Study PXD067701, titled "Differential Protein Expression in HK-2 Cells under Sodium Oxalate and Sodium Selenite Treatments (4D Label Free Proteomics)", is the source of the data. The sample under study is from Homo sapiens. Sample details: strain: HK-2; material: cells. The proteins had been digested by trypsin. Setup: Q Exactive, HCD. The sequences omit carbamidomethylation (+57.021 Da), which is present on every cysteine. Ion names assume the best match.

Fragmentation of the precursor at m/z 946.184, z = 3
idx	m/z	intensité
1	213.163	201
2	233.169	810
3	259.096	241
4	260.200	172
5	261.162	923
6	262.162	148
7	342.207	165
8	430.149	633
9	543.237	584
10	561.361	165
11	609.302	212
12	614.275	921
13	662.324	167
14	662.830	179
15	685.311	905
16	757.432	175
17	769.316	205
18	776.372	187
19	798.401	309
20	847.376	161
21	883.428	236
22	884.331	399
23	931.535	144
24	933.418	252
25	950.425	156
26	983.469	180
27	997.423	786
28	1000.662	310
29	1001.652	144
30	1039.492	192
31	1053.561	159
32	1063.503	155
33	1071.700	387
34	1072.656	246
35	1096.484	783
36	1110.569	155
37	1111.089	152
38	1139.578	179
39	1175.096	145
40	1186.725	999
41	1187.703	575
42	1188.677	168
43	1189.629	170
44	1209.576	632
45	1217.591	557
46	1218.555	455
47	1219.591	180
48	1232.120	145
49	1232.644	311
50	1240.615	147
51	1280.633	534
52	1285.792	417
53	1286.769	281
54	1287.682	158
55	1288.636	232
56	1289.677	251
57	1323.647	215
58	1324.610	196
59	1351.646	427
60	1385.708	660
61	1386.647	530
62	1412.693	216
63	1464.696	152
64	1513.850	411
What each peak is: 233.169 (a2) | 260.200 (y2) | 261.162 (b2) | 561.361 (y5) | 662.324 (b11^2) | 662.830 (b11^2+i) | 757.432 (y15^2) | 776.372 (b13^2) | 847.376 (b7) | 883.428 (b15^2) | 1039.492 (b19^2) | 1110.569 (y21^2) | 1175.096 (y22^2) | 1186.725 (y12) | 1209.576 (b10) | 1232.120 (y23^2) | 1280.633 (b24-NH3^2) | 1285.792 (y13) | 1323.647 (b11) | 1513.850 (y15)
Candidate: LFLNEDDKPHNPMVN(deam)AGAIVVTSLIK
Est. probability: 80%
Measured neutral mass: 2835.530 Da